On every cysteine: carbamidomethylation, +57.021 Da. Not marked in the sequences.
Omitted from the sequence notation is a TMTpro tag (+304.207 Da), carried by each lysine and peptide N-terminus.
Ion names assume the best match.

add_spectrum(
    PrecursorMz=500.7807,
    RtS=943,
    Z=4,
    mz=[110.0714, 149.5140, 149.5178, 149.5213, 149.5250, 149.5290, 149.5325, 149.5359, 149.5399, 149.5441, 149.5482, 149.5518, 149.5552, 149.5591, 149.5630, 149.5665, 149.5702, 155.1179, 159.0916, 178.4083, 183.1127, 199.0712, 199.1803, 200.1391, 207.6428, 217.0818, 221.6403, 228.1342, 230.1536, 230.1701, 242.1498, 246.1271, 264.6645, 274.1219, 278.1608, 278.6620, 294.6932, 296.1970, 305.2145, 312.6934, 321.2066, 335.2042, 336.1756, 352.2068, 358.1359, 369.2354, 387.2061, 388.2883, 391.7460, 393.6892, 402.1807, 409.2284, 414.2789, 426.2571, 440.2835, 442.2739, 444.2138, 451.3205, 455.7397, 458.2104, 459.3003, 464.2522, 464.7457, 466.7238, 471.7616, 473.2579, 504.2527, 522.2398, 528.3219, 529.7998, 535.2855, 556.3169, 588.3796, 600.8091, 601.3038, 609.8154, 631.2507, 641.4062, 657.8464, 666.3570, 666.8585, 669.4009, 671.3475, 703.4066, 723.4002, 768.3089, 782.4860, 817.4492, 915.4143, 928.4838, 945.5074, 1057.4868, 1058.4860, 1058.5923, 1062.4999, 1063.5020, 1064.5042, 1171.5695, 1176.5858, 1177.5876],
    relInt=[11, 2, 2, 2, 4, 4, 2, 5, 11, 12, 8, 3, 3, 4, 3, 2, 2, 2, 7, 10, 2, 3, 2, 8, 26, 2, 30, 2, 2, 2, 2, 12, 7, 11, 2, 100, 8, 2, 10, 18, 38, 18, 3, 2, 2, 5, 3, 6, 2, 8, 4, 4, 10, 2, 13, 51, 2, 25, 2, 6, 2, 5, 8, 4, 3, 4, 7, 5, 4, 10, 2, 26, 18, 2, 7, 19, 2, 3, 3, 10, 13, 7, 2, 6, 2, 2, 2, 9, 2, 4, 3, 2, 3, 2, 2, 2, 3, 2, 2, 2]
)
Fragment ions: 451.3205 y1 +K, 588.3796 y2 +H, 294.6932 y2^2+, 703.4066 y3 +D, 352.2068 y3^2+, 817.4492 y4 +N, 409.2284 y4^2+, 945.5074 y5 +Q, 473.2579 y5^2+, 1058.5923 y6 +L, 529.7998 y6^2+, 609.8154 y7^2+ +C, 666.3570 y8^2+ +I, 442.2739 b1 +H, 221.6403 b1^2+, 556.3169 b2 +N, 278.6620 b2^2+, 669.4009 b3 +I, 335.2042 b3^2+, 782.4860 b4 +I, 391.7460 b4^2+, 471.7616 b5^2+ +C, 928.4838 y5-NH3, 464.2522 y5-H2O^2+, 464.7457 y5-NH3^2+, 600.8091 y7-H2O^2+, 601.3038 y7-NH3^2+, 657.8464 y8-NH3^2+, 414.2789 a1, 528.3219 a2, 641.4062 a3, 200.1391 internal NI-CO, 228.1342 internal NI, 242.1498 internal LQ, 246.1271 internal IC-CO, 274.1219 internal IC, 358.1359 internal QND, 387.2061 internal IIC, 402.1807 internal CLQ, 110.0714 immonium H, 305.2145 cleaved tag, 666.8585 y8^2+ iso1
Best candidate: HNIICLQNDHK (prob. 99%)
Chemical formula: C74[13C]14H144N22[15N]4O24S | Calculated mass: 1999.0919 Da | Precursor mass error: +0.9 ppm | Matched intensity: 63% | Bonds covered: 10 of 10 | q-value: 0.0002 | Source protein: 26S proteasome non-ATPase regulatory subunit 9 (PSMD9, O00233) | Protein positions: 77-87 | Species: Homo sapiens

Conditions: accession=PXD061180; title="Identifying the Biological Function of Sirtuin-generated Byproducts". The sample was prepared from Homo sapiens. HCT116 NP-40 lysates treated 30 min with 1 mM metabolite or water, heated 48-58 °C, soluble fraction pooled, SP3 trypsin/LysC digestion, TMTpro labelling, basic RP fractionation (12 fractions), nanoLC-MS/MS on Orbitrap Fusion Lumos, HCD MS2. Sample conditions: strain: HCT116; material: cell lysate; extract: soluble fraction after 48-58 °C heat gradient; multiplexed treatments: water control, O-acetyl-ADP-ribose, ADP-ribose, nicotinamide, NAD, AMP (1 mM each). Protease: trypsin. Tandem mass spectra were obtained on Orbitrap Fusion Lumos by means of HCD fragmentation.